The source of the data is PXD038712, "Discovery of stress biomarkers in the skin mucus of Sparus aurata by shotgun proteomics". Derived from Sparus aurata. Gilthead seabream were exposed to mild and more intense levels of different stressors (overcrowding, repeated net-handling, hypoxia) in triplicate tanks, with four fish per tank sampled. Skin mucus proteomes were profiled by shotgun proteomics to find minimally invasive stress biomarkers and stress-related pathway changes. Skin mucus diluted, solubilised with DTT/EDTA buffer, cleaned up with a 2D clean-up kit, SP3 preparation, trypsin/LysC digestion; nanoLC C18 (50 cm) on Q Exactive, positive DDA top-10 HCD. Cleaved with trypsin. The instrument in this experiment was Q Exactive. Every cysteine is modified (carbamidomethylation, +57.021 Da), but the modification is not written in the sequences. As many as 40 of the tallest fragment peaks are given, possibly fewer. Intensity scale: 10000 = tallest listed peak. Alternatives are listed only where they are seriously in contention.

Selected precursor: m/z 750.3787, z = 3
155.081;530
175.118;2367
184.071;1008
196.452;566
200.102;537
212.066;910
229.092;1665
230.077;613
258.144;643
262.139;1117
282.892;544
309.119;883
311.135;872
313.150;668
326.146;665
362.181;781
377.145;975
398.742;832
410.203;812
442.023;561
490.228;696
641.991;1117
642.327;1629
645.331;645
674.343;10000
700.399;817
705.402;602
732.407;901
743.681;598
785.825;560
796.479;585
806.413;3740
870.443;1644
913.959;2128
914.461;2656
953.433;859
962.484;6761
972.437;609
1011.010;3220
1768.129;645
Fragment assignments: 175.118 [y1], 796.479 [y7], 398.742 [y7++], 806.413 [y15++], 870.443 [y17++], 913.959 [y18++], 962.484 [y19++], 641.991 [y19+++], 1011.010 [y20++], 674.343 [y20+++], 229.092 [b2], 326.146 [b3], 212.066 [b2-NH3], 309.119 [b3-NH3], 313.150 [int(PSGA)], 410.203 [int(PPSGA)], 642.327 [y19+++ M+1], 914.461 [y18++ M+1]
Best match: NNPPSGAPTGTLCGEPSAPLRR [high]
Modified residues: only the fixed ones | Theoretical neutral mass: 2248.1019 Da | Precursor error: +5.5 ppm | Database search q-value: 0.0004 | Protein match: Jupiter microtubule associated homolog 1b (jpt1, A0A671XB28) | Precursor neutral mass: 2248.114 Da